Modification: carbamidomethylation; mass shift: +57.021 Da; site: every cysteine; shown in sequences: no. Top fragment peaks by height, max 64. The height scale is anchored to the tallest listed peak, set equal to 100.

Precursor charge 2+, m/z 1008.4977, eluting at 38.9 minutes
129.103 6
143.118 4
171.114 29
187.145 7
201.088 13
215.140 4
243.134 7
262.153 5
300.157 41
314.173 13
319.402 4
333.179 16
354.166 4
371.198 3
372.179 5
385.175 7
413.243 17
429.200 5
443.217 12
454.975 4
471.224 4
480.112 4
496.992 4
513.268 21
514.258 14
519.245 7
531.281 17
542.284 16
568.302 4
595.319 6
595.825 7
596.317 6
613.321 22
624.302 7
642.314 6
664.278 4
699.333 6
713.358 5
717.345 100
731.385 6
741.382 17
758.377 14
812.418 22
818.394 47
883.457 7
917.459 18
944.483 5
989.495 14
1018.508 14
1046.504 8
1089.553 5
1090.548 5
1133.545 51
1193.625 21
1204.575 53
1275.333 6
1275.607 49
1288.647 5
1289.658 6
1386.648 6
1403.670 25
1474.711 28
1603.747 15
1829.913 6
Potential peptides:
  VAELEAQAASEVTPTGEKEG, 99%
Modifications: none
Explained intensity: 76%
Bonds covered: 14 of 19
Protein: Homer protein homolog 3 (HOMER3, Q9NSC5)
Location: 231-250
Protein's organism: Homo sapiens
Neutral mass: 2014.981 Da
Residues whose order the peaks leave open: V1-A2, P14-T15, G16-E17, K18-G20
Peak assignments:
mz,ion
333.179,y3 +KEG
519.245,y5 +GE
717.345,y7 +PT
818.394,y8 +T
917.459,y9 +V
1046.504,y10 +E
1133.545,y11 +S
1204.575,y12 +A
1275.607,y13 +A
1403.670,y14 +Q
1474.711,y15 +A
1603.747,y16 +E
171.114,b2 +VA
300.157,b3 +E
413.243,b4 +L
542.284,b5 +E
613.321,b6 +A
741.382,b7 +Q
812.418,b8 +A
883.457,b9 +A
699.333,y7-H2O
1386.648,y14-NH3
143.118,a2
201.088,int AE
215.140,int EL-CO
243.134,int EL
314.173,int AEL
354.166,int ELE-H2O
372.179,int ELE
385.175,int PTGE
443.217,int AELE
513.268,int PTGEK
642.314,int PTGEKE

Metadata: This sample is of Homo sapiens origin. Dissociation method: HCD.